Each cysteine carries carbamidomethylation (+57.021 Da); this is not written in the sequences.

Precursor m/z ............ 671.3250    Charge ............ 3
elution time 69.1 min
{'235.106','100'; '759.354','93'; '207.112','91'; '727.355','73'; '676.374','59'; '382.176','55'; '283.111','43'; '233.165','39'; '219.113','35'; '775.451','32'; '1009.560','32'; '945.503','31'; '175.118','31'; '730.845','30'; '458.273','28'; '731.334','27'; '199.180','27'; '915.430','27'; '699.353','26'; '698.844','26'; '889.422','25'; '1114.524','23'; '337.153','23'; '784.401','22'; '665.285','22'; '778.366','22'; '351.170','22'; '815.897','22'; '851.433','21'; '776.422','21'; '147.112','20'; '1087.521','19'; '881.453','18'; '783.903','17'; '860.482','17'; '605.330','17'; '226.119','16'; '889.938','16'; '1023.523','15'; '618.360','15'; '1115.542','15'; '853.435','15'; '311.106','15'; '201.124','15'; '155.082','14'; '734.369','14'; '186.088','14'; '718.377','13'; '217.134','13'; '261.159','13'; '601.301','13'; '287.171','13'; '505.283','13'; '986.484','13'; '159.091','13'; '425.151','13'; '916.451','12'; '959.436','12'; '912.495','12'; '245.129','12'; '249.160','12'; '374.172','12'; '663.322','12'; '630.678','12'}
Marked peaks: 235.106 = b2; 759.354 = y14^2+; 207.112 = a2; 727.355 = y14-CH4SO^2+; 382.176 = b3; 730.845 = y13^2+; 915.430 = y8; 698.844 = y13-CH4SO^2+; 889.422 = y16^2+; 665.285 = y6; 778.366 = y7; 351.170 = y3; 815.897 = y15^2+; 851.433 = y8-CH4SO; 147.112 = y1; 1087.521 = y10; 1023.523 = y10-CH4SO; 287.171 = y3-CH4SO; 986.484 = y9; 916.451 = y17-NH3^2+; 374.172 = int PFE
Sequence: YAFLGPFETAHLNAEGM(+15.99)K
Assignment confidence: 0.99
PTMs: oxidation on M17
Share of listed intensity explained: 45%
Observed mass: 2010.953 Da
Order taken from the database: Y1-A2, P6-E8, N13-E15, G16-M17

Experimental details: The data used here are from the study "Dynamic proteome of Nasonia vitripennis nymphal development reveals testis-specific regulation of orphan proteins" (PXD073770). The sample was sourced from Nasonia vitripennis. Enzyme: trypsin. Instrument | Q Exactive HF.